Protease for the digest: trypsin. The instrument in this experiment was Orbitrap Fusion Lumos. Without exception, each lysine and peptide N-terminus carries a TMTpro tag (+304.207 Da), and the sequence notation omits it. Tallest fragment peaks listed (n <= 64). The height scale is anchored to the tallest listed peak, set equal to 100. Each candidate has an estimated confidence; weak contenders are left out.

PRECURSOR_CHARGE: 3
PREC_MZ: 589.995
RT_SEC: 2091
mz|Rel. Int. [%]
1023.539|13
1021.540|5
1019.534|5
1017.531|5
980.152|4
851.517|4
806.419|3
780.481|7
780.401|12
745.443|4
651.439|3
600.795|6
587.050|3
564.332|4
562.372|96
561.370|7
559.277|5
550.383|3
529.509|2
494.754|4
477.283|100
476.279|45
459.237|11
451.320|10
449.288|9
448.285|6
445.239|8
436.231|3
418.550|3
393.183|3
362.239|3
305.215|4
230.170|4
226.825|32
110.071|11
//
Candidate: TGTTN[Deamidated]HAETVK, probability 95%
Chemical formula: C63[13C]14H128N16[15N]4O26
Calculated mass: 1766.9660 Da
Explained intensity: 19%
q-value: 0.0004
Source protein: Peptide methionine sulfoxide reductase MsrA (msrA, Q6MP12)
Observed mass: 1766.963 Da
Assignments:
y1+	451.320
y2+	550.383
y3+	651.439
y4+	780.481
y5+	851.517
b3+	564.332
b5+	780.401
b6++	459.237
b7++	494.754
b8++	559.277
b9-H2O++	600.795
immonium H	110.071
whole tag	305.215